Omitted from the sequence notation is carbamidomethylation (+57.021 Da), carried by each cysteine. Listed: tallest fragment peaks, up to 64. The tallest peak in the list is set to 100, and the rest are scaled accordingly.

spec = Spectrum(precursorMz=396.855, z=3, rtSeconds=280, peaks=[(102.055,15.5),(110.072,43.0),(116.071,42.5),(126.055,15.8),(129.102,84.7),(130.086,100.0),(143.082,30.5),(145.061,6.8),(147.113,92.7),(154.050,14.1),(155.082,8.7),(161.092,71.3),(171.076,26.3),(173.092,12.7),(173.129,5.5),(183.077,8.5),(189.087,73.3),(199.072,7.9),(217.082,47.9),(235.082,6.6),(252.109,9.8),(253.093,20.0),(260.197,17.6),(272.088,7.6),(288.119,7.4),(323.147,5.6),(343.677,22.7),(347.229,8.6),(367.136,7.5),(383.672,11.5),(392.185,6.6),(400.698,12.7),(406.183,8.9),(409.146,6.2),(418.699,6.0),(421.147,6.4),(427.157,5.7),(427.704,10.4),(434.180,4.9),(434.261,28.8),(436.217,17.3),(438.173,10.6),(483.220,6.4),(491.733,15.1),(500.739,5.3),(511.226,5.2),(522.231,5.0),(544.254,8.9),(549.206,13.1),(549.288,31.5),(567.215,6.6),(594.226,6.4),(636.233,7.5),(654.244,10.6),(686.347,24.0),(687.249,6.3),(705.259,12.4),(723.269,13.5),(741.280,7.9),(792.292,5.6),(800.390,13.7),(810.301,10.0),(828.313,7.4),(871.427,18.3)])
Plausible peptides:
#1 TSEANHDSSLK: 99%
Formula: C47H77N15O21
Intensity explained: 73%
Bonds covered: 10 of 10
From protein: Carbonic anhydrase 1 (Ca1, P13634)
Location: 36-46
Observed mass: 1187.543 Da
Annotation:
imm(E): 102.06
imm(H): 110.07
y1-H2O: 129.10
y1-NH3: 130.09
y1: 147.11
a2: 161.09
b2-H2O: 171.08
b2: 189.09
SE-H2O internal: 199.07
SE internal: 217.08
NH internal: 252.11
HD internal: 253.09
y2: 260.20
SEA internal: 288.12
ANH internal: 323.15
y6²⁺: 343.68
y3: 347.23
NHD internal: 367.14
y7-NH3²⁺: 392.19
y7²⁺: 400.70
HDSS internal: 427.16
y8-NH3²⁺: 427.70
y4: 434.26
y8²⁺: 436.22
ANHD internal: 438.17
y9-H2O²⁺: 491.73
y9²⁺: 500.74
y10²⁺: 544.25
y5: 549.29
y6: 686.35
y7: 800.39
y8: 871.43

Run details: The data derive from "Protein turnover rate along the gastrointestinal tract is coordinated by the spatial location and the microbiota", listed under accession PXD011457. Organism: Mus musculus. Experimental condition: treatment: germ-free. The digestion used trypsin. Precursor fragmentation: HCD.